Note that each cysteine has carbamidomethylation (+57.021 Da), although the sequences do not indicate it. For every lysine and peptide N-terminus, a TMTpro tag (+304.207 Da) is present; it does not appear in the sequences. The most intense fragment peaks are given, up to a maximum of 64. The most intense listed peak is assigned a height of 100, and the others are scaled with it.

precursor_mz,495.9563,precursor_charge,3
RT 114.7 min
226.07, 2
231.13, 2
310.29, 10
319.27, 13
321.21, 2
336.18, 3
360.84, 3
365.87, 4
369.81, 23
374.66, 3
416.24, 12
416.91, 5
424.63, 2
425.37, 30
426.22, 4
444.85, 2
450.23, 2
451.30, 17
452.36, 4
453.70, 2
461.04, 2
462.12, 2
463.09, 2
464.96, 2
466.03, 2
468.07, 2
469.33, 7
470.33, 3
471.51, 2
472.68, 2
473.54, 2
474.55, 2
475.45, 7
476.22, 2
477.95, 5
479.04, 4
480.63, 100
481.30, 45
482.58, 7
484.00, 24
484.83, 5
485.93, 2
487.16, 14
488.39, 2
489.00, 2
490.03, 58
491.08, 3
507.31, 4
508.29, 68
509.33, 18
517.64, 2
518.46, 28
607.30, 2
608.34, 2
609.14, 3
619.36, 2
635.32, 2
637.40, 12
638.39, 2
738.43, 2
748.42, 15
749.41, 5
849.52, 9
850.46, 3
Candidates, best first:
1. WGSLTEGK: 99%
Modifications: only the fixed ones
Elemental formula: C55[13C]14H110N12[15N]4O19
Explained intensity: 58%
Cleavages seen: 5 of 7
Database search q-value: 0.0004
Explained peaks: y1 451.30 | y2 508.29 | y3 637.40 | y3^2 319.27 | y4 738.43 | y4^2 369.81 | b3 635.32 | b4 748.42 | b4^2 374.66 | b5 849.52 | b5^2 425.37 | b7^2 518.46 | y3-H2O 619.36 | b5-H2O^2 416.24 | b6-H2O^2 480.63 | a3 607.30 | y1 iso1 452.36 | y2 iso1 509.33 | y3 iso1 638.39 | b4 iso1 749.41 | b5 iso1 850.46

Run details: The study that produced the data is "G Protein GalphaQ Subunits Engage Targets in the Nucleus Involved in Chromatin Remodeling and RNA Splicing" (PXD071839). Sample species: Homo sapiens. The digestion used trypsin. Instrument and fragmentation method: Orbitrap Fusion, CID. Fragment tolerance: 0.5 m/z.